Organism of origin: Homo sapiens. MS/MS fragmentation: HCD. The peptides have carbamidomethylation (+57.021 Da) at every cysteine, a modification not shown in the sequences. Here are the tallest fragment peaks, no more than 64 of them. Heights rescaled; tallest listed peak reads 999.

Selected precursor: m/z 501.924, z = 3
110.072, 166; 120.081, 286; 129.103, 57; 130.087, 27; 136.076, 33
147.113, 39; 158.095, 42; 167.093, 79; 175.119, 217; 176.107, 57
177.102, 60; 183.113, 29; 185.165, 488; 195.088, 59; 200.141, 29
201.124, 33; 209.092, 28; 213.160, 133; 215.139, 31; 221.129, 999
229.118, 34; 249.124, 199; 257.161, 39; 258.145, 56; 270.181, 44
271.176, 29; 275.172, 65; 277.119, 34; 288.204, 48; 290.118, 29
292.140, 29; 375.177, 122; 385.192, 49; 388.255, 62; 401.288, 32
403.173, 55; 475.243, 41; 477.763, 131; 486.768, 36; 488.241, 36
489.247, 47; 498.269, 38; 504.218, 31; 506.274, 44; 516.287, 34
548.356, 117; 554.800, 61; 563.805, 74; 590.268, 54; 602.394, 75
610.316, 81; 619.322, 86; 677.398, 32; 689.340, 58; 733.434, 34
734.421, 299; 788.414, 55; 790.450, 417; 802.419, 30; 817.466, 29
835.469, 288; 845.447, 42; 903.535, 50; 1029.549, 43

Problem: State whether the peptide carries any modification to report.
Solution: Modifications to report: none.

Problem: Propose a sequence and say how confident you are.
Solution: TFEPGHTGEFLLR
Assignment confidence: 99%

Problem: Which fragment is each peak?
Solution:
175.119	y1
288.204	y2
401.288	y3
548.356	y4
677.398	y5
734.421	y6
835.469	y7
486.768	y8^2+
1029.549	y9
563.805	y10^2+
249.124	b2
158.095	y1-17
271.176	y2-17
477.763	y8-18^2+
506.274	y9-18^2+
554.800	y10-18^2+
619.322	y11-18^2+
221.129	a2
167.093	internal GH-28
195.088	internal GH
277.119	internal FE
292.140	internal PGH
110.072	imm H
120.081	imm F

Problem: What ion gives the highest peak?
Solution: The annotation at m/z 221.129 is a2, which stands for the first 2 residues (TF), charge 1+, minus CO.

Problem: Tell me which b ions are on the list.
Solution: b2.

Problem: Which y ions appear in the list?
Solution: y1, y2, y3, y4, y5, y6, y7, y8, y9 and y10.

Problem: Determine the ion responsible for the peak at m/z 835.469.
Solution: The identity of the m/z 835.469 peak is y7: the last 7 residues (TGEFLLR), charge 1+.